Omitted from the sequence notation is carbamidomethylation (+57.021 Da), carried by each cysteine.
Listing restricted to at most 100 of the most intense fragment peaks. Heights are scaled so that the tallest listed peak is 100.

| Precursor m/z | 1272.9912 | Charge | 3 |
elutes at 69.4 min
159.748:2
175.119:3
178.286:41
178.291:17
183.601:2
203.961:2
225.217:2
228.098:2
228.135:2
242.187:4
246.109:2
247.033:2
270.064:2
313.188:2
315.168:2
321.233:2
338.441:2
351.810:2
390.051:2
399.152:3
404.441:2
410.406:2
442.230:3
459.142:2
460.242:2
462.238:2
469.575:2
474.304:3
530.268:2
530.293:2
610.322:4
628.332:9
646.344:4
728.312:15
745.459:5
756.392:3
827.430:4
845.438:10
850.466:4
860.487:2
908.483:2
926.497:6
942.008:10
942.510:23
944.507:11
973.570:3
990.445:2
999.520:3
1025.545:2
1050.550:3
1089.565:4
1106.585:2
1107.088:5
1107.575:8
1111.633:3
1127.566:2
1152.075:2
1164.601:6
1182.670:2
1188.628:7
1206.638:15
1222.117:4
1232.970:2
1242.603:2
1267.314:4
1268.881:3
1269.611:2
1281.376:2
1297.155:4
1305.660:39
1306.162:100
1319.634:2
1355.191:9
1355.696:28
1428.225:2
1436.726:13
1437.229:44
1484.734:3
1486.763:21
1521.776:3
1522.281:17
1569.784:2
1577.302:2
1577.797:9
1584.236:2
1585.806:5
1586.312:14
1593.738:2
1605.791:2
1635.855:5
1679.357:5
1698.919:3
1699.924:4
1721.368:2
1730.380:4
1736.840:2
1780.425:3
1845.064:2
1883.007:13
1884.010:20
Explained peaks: none
Peptide call: no reliable match
Measured neutral mass: 3815.952 Da

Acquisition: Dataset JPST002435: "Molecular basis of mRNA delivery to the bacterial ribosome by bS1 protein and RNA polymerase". Organism: Escherichia coli. Sample conditions: fraction: peptide SEC fraction 5. Protease used: trypsin. For these measurements the instrument was Orbitrap Fusion Lumos and fragmentation was done by HCD.